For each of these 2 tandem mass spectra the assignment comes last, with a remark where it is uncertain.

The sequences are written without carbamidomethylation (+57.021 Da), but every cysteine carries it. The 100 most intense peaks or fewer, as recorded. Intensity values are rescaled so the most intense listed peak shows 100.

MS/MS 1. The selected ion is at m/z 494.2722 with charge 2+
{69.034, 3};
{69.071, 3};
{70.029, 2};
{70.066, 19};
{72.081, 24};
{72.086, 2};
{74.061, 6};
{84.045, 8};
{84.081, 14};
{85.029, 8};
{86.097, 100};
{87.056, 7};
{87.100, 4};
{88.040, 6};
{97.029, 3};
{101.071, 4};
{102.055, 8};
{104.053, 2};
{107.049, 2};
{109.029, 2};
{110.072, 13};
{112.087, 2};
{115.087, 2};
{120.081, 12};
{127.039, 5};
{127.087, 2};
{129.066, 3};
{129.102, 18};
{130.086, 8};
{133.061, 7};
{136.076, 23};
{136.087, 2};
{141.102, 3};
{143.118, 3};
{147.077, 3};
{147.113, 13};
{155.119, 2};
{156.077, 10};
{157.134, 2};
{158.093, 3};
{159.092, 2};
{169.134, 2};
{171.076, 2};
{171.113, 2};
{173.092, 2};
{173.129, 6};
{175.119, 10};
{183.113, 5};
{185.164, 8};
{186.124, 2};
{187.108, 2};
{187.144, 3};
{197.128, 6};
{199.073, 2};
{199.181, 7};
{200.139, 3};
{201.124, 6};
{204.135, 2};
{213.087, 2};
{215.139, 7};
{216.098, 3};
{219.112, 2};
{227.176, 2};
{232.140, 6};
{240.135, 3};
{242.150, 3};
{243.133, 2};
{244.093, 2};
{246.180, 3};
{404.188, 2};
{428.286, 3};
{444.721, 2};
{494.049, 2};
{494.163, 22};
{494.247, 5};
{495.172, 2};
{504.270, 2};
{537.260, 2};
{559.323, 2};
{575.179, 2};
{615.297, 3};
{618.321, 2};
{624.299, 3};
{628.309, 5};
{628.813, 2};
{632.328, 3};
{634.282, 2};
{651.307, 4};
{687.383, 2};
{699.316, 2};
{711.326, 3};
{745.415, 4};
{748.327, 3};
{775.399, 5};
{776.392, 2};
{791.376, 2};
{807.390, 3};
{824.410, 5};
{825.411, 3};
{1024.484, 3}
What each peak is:
| m/z | ion |
|---|---|
| 147.113 | y1 +K |
| 246.180 | y2 +V |
| 504.270 | y4 +EE |
| 632.328 | y5 +Q |
| 745.415 | y6 +I |
| 243.133 | b2 +EL |
| 129.102 | y1-H2O |
| 130.086 | y1-NH3 |
| 615.297 | y5-NH3 |
| 824.410 | b7-NH3 |
| 102.055 | a1 |
| 215.139 | a2 |
| 72.081 | imm(V) |
| 84.045 | imm(E-H2O) |
| 84.081 | imm(K-NH3) |
| 86.097 | imm(L/I) |
| 101.071 | imm(Q) |
| 87.100 | imm(L/I) iso1 |
| 825.411 | b7-NH3 iso1 |
Rank 1: ELIQEEVK (65%)

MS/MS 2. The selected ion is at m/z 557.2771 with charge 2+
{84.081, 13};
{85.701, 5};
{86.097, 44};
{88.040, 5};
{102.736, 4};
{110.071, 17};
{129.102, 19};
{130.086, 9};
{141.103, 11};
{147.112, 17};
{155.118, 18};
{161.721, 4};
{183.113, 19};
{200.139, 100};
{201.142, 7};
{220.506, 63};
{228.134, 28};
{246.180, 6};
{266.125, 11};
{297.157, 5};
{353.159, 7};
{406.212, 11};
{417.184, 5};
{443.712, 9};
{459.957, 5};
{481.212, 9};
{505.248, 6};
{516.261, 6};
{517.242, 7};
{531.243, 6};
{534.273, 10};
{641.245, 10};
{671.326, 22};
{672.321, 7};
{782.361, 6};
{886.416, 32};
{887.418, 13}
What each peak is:
| m/z | ion |
|---|---|
| 147.112 | y1 +K |
| 246.180 | y2 +V |
| 406.212 | y3 +C |
| 534.273 | y4 +Q |
| 671.326 | y5 +H |
| 886.416 | y7 +SQ |
| 443.712 | y7++ |
| 228.134 | b2 +NI |
| 129.102 | y1-H2O |
| 130.086 | y1-NH3 |
| 516.261 | y4-H2O |
| 517.242 | y4-NH3 |
| 782.361 | y6-NH3 |
| 297.157 | b3-H2O |
| 200.139 | a2 |
| 266.125 | internal QH |
| 481.212 | internal SQHQ |
| 84.081 | imm(K-NH3) |
| 86.097 | imm(L/I) |
| 110.071 | imm(H) |
| 201.142 | a2 iso1 |
| 887.418 | y7 iso1 |
Rank 1: NISQHQCVK (98%)
Matched intensity: 70% | Protein match: Merozoite surface protein 1 (MSP1, Q8I0U8) | Position in protein: 1607-1615 | Taxon: Plasmodium falciparum | Order taken from the database: N1-I2, S3-Q4

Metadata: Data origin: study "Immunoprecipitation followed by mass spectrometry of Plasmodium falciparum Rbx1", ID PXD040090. Sample organism: Plasmodium falciparum 3D7. Interaction partners of the Plasmodium falciparum RING-box protein Rbx1 were identified by Myc-Trap immunoprecipitation from parasites episomally expressing myc-tagged PfRbx1. Wild type D10 parasites processed the same way served as the control, with three experiments each. Parasite lysates (NP-40) immunoprecipitated with Myc-Trap beads; eluates stacked on SDS-PAGE, in-gel trypsin digestion; LC-MS/MS on Q Exactive HF with HCD fragmentation. Sample conditions: treatment: Myc-Trap immunoprecipitation; extract: anti-Myc immunoprecipitate eluate. Proteolytic enzyme: trypsin. Instrument: Q Exactive HF; fragmentation: HCD.